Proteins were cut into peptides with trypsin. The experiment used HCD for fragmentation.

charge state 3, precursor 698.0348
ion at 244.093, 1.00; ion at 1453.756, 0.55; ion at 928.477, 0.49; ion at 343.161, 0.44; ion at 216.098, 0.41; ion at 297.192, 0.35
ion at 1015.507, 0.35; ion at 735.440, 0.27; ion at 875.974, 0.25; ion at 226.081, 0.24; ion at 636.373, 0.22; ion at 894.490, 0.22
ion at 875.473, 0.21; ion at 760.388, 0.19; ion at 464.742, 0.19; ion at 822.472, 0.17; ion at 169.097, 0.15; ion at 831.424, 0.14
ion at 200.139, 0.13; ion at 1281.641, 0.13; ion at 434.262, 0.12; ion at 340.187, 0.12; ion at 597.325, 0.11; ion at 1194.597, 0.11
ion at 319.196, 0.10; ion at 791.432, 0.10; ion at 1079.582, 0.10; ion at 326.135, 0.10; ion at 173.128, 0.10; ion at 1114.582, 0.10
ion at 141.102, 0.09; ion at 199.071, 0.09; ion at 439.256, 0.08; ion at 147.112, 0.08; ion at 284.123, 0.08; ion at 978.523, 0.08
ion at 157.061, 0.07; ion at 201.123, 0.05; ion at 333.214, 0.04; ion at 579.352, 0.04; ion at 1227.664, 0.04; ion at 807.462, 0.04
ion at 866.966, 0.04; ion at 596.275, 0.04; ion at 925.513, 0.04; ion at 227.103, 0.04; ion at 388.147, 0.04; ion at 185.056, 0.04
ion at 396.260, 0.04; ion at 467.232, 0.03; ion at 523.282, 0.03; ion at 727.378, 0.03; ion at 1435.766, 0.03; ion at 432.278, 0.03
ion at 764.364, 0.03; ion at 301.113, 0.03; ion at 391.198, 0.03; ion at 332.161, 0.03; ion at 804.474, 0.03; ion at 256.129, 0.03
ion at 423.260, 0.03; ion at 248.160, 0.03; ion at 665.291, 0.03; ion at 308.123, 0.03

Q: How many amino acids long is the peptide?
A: It contains 19 residues.

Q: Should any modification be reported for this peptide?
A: Nope.

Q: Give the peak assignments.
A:
147.112 → y_1
333.214 → y_3
434.262 → y_4
597.325 → y_5
760.388 → y_6
831.424 → y_7
928.477 → y_8
464.742 → y_8^2+
1015.507 → y_9
1114.582 → y_10
1227.664 → y_11
1453.756 → y_13
727.378 → y_13^2+
791.432 → y_14^2+
875.473 → y_16^2+
244.093 → b_2
343.161 → b_3
978.523 → b_9
866.966 → y_16-NH3^2+
226.081 → b_2-H2O
326.135 → b_3-NH3
216.098 → a_2
141.102 → internal-PA-CO
169.097 → internal-PA
200.139 → internal-AK
227.103 → internal-PE
256.129 → internal-SPA
297.192 → internal-PAK
332.161 → internal-PAY
340.187 → internal-PEL
396.260 → internal-VPAK
439.256 → internal-PELV
596.275 → internal-PAYYT
636.373 → internal-PAKPEL
875.974 → y_16^2+ isotope

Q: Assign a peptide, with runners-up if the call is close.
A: NEVPAKPELVSPAYYTSVK
Posterior probability: 0.99

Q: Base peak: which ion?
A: m/z 244.093 = b_2; the first 2 residues (NE), charge 1+.

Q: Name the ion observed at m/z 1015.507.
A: The signal at m/z 1015.507 corresponds to y_9, namely the last 9 residues (SPAYYTSVK), charge 1+.